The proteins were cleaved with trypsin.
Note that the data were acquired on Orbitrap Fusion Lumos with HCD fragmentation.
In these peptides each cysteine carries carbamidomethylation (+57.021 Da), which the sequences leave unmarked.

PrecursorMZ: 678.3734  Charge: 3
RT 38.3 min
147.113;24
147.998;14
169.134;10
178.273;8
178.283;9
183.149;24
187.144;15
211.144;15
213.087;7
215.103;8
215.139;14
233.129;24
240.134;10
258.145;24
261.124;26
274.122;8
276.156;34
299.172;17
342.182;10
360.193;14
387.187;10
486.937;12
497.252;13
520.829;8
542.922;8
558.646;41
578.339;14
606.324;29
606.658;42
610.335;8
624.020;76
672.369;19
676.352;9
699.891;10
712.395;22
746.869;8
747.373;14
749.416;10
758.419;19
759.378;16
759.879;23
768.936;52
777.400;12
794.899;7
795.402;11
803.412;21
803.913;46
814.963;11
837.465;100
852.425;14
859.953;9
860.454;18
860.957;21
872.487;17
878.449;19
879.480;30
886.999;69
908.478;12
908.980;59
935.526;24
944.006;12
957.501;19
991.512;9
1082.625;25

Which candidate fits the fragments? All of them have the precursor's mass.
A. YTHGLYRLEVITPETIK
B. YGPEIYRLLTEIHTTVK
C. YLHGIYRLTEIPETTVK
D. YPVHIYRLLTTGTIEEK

D

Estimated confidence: 99%
Peak annotations: y1 147.113; LT-CO internal 187.144; LT internal 215.139; a2 233.129; y2-H2O 258.145; b2 261.124; y2 276.156; b3-H2O 342.182; b3 360.193; y3-H2O 387.187; b4 497.252; y14+++ 558.646; b9++ 578.339; b5 610.335; y16+++ 624.020; p-H2O+++ 672.369; y6 676.352; y12++ 712.395; b13-H2O++ 749.416; b13++ 758.419; y13++ 768.936; y7 777.400; b14++ 814.963; y14++ 837.465; y8 878.449; b15++ 879.480; y15++ 886.999; y16++ 935.526; b16++ 944.006